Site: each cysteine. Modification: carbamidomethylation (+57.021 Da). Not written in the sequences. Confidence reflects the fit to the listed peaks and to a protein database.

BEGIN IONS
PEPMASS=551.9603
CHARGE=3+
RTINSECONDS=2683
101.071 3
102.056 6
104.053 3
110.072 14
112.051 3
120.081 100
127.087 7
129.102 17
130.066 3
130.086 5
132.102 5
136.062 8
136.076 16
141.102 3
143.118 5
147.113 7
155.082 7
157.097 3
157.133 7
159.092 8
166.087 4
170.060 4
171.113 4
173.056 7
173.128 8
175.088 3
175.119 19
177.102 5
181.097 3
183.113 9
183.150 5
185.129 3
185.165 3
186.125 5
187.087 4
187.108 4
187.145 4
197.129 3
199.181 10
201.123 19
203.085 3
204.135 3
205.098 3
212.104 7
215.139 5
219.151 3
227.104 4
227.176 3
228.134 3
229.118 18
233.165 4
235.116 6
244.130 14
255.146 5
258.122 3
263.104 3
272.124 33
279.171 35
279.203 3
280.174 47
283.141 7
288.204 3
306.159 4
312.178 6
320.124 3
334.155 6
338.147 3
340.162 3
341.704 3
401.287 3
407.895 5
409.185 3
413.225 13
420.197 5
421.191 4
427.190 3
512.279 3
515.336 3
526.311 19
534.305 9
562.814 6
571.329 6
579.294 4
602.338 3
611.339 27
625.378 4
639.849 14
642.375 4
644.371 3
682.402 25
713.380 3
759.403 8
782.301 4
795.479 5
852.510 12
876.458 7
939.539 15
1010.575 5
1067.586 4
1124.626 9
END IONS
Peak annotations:
120.081: imm(F)
611.339: y13++
682.402: y6
175.119: y1
201.123: a2
526.311: y4
229.118: b2
129.102: internal GV-CO
939.539: y9
110.072: imm(H)
639.849: y14++
413.225: y3
852.510: y8
534.305: y11++
1124.626: y12
283.141: internal PGGA
127.087: internal GP-CO
155.082: internal GP
212.104: internal GPG
562.814: y12++
312.178: y2
1010.575: y10
795.479: y7
255.146: y4-NH3++
215.139: internal LT
177.102: internal FG-CO
143.118: internal GL-CO
625.378: y5
187.145: internal LT-CO
171.113: internal GL
1067.586: y11
197.129: internal LT-H2O
602.338: y13-H2O++
263.104: internal DF
228.134: internal GLG
320.124: internal DFG
205.098: internal FG
341.704: y6++
713.380: y15++
157.097: internal GV
Interpretation: LDFGPGGASGLGVLTHR
Probability: 99%
PTMs: none | Share of listed intensity explained: 53% | Bonds covered: 15 of 16 | Source protein: Fatty acid synthase subunit beta (FAS1, P07149) | Position in protein: 502-518 | Organism: Saccharomyces cerevisiae | Peptide ends: one end was not made by the enzyme

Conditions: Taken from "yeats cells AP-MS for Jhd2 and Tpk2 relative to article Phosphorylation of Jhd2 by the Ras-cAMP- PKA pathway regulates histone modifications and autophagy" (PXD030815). Organism of origin: Saccharomyces cerevisiae. The protein sample was treated with trypsin for digestion. Fragmentation by HCD; spectra measured on Q Exactive HF.